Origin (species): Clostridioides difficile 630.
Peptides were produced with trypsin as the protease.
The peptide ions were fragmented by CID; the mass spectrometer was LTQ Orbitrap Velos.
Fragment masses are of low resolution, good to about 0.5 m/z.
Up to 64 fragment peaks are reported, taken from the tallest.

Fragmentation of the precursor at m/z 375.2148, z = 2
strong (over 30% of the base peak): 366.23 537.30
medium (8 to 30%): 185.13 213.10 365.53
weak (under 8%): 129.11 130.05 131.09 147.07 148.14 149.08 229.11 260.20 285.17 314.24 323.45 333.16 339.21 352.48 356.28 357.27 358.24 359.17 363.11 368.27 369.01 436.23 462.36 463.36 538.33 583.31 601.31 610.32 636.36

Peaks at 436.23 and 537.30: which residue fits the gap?
The interval measures 101.07 and matches threonine (T), residue mass 101.05.

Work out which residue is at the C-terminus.
Lysine, K.

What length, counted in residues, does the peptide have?
Peptide length = 7 residues.

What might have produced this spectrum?
IVTMASK
Est. probability: 98%
Competing matches: none found

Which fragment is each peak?
130.05 y1-NH3, 147.07 y1, 185.13 a2, 213.10 b2, 260.20 y5-H2O^2+, 366.23 p-H2O^2+, 436.23 y4, 537.30 y5, 538.33 y5 M+1, 636.36 y6

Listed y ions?
y1, y4, y5 and y6.

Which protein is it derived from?
Amino acid racemase (CD630_28190, Q183Q8), residues 94 to 100.

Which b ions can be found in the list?
b2.

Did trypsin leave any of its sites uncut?
No missed cleavages.